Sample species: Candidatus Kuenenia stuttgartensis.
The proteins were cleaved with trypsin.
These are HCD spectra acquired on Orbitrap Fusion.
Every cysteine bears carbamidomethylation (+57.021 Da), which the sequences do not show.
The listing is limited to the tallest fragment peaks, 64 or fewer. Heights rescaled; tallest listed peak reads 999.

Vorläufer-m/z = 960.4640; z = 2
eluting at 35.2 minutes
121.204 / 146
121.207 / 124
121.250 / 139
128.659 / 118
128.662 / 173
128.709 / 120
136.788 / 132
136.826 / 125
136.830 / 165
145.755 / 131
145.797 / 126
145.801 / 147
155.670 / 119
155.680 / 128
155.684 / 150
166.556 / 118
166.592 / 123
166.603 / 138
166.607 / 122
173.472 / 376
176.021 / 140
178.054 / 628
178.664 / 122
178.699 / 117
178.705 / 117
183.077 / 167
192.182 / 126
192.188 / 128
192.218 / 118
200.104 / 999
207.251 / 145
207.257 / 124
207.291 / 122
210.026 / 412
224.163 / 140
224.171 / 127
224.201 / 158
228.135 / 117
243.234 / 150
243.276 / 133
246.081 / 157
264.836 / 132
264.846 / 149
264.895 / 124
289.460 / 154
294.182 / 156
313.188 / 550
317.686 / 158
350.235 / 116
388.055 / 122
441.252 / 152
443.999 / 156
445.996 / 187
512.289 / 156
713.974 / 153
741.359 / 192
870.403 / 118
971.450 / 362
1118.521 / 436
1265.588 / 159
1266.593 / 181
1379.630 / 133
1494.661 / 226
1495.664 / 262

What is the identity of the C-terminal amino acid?
Lysine, i.e. K.

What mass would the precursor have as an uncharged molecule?
Result 1918.913 Da; calc: (m/z − 1.00728) × 2.

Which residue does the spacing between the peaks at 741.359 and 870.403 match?
That is a gap of 129.044, so it matches glutamate (E) (residue mass 129.043).

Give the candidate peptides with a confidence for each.
AQLLDNFFTENDAFFK
Chance of being right: 0.99
Close rivals: none

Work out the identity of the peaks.
m/z 294.182: y2 +FK
m/z 441.252: y3 +F
m/z 512.289: y4 +A
m/z 741.359: y6 +ND
m/z 870.403: y7 +E
m/z 971.450: y8 +T
m/z 1118.521: y9 +F
m/z 1265.588: y10 +F
m/z 1379.630: y11 +N
m/z 1494.661: y12 +D
m/z 200.104: b2 +AQ
m/z 313.188: b3 +L
m/z 183.077: b2-NH3
m/z 1266.593: y10 isotope
m/z 1495.664: y12 isotope

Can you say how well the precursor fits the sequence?
Calc. m/z 960.4623, error +1.7 ppm.

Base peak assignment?
The peak at m/z 200.104 comes from b2, that is, the first 2 residues (AQ), charge 1+.

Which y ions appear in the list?
y2, y3, y4, y6, y7, y8, y9, y10, y11 and y12.